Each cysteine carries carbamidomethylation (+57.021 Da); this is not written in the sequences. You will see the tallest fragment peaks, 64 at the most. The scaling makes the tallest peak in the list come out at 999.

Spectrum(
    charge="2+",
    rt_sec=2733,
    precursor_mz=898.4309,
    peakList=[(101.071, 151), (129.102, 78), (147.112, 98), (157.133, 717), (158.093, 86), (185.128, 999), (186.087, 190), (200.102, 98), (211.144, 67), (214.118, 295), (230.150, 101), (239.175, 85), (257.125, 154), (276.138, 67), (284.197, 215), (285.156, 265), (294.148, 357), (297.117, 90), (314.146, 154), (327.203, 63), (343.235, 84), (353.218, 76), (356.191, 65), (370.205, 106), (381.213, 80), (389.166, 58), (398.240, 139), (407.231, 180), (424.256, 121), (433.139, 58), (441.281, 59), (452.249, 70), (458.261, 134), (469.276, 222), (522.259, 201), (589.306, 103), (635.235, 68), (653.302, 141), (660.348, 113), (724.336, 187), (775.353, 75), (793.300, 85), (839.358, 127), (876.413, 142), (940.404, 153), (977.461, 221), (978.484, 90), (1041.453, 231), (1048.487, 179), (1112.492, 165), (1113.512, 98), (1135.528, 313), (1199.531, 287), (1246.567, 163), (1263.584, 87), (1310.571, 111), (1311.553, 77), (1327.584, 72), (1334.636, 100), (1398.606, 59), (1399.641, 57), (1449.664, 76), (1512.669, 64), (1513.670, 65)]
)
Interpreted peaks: y1 +K 147.11 | y2 +M(+15.99) 294.15 | y3 +I 407.23 | y4 +D 522.26 | y5 +M 653.30 | y6 +A 724.34 | y7 +D 839.36 | y8 +T 940.40 | y9 +T 1041.45 | y10 +A 1112.49 | y11 +S 1199.53 | y12 +Q 1327.58 | y13 +A 1398.61 | y14 +N 1512.67 | b2 +AL 185.13 | b3 +V 284.20 | b4 +N 398.24 | b5 +A 469.28 | y1-H2O 129.10 | y2-CH4SO 230.15 | y2-H2O 276.14 | y3-CH4SO 343.24 | y4-CH4SO 458.26 | y8-CH4SO 876.41 | y9-CH4SO 977.46 | y11-CH4SO 1135.53 | y12-CH4SO 1263.58 | y12-NH3 1310.57 | b4-NH3 381.21 | b5-NH3 452.25 | a2 157.13 | a5 441.28 | internal-NA-CO 158.09 | internal-NA 186.09 | internal-AQ 200.10 | internal-VN 214.12 | internal-VNA 285.16 | internal-NAQ 314.15 | internal-LVN 327.20 | internal-ATTD 389.17 | internal-DAMD 433.14 | immonium Q 101.07 | y14 13C 1513.67
Top hit: ALVNAQSATTDAMDIM(+15.99)K (confident, 99%)
Mods: oxidation on M16; Molecular formula: C73H126N20O28S2; Calculated mass: 1794.8492 Da; Matched intensity: 79%; Cleavages seen: 15 of 16; Precursor neutral mass: 1794.847 Da; Residues the ladder does not order: A1-L2

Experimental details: Organisms in this study: Vibrio anguillarum and Elsinorevirus NO16. The sample: strain: NO16; material: purified virions; extract: S-Trap trypsin digestion; genome: MH730557. Digestion of the proteins employed trypsin. Fragmentation: HCD; instrument: Orbitrap Exploris 240.